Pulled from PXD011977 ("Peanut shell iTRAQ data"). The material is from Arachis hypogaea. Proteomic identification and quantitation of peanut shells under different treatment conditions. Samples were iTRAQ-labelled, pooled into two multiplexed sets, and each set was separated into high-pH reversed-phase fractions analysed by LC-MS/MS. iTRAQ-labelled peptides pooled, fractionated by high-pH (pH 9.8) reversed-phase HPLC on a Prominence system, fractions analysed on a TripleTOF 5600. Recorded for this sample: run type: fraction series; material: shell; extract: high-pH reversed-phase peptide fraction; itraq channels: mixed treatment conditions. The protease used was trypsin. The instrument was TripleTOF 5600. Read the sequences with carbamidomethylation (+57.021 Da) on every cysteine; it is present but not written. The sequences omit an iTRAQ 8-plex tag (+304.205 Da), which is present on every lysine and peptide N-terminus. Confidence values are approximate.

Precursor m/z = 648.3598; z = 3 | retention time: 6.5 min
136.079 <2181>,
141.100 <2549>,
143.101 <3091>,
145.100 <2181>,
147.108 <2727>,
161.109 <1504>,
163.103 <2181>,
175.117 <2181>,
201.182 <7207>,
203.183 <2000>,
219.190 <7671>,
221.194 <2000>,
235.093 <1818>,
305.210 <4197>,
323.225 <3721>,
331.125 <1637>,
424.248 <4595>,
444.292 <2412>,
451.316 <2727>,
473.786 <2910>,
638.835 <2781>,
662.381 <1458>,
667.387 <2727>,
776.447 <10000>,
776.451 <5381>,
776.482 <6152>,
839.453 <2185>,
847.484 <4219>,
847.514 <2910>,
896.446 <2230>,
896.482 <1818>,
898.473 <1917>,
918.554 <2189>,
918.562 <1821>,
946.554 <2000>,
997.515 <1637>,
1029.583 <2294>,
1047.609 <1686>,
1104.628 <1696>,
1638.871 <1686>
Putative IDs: {"RVTDAVTGGDKTD": 0.99}
Modifications: only the fixed ones
Elemental formula: C67[13C]14H139N23[15N]2O29
Theoretical neutral mass: 1942.0581 Da
Precursor error: -0.3 ppm
Share of listed intensity explained: 38%
Cleavages seen: 7 of 12
Protein match: Uncharacterized protein (DS421_19g665770, A0A6B9VBK0)
Residues: 143-155
Observed mass: 1942.058 Da
Peak labels: 776.451 (b4) | 424.248 (b5²⁺) | 847.484 (b5) | 305.210 (intact tag) | 473.786 (b6²⁺) | 638.835 (b10²⁺) | 667.387 (y3) | 1029.583 (b7-H2O) | 896.446 (y6) | 839.453 (y5) | 946.554 (b6) | 918.562 (a6) | 235.093 (y2) | 1104.628 (b8) | 1047.609 (b7) | 331.125 (internal-TGGD) | 997.515 (y7)